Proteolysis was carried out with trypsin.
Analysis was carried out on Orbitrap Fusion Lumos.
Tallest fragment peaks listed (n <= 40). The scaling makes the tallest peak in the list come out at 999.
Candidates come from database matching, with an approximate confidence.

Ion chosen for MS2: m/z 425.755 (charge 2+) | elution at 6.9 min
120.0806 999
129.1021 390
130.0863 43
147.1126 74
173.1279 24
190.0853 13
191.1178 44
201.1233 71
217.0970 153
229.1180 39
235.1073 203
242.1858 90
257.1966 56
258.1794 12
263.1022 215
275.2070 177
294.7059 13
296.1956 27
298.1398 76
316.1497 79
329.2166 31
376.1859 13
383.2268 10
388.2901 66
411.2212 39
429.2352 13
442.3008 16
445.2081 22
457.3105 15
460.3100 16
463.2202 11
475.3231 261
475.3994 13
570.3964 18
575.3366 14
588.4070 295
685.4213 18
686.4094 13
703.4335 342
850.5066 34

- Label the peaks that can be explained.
  147.11 (y1 +K), 275.21 (y2 +K), 388.29 (y3 +L), 475.32 (y4 +S), 588.41 (y5 +I), 294.71 (y5++), 703.43 (y6 +D), 263.10 (b2 +FD), 376.19 (b3 +I), 463.22 (b4 +S), 129.10 (y1-H2O), 130.09 (y1-NH3), 257.20 (y2-H2O), 258.18 (y2-NH3), 457.31 (y4-H2O), 570.40 (y5-H2O), 685.42 (y6-H2O), 686.41 (y6-NH3), 445.21 (b4-H2O), 235.11 (a2), 850.51 (precursor), 173.13 (int. IS-CO), 201.12 (int. IS), 229.12 (int. DI), 242.19 (int. LK), 298.14 (int. DIS-H2O), 316.15 (int. DIS), 329.22 (int. SLK), 429.24 (int. DISL), 442.30 (int. ISLK), 120.08 (imm F)

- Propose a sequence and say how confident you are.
  - FDISLKK (confidence 99%)

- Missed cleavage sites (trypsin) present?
  The missed-cleavage count is 1, with no cut after K6.

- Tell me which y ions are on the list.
  y1, y2, y3, y4, y5 and y6.

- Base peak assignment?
  m/z 120.0806: imm F, the immonium ion of phenylalanine.

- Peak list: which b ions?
  b2, b3 and b4.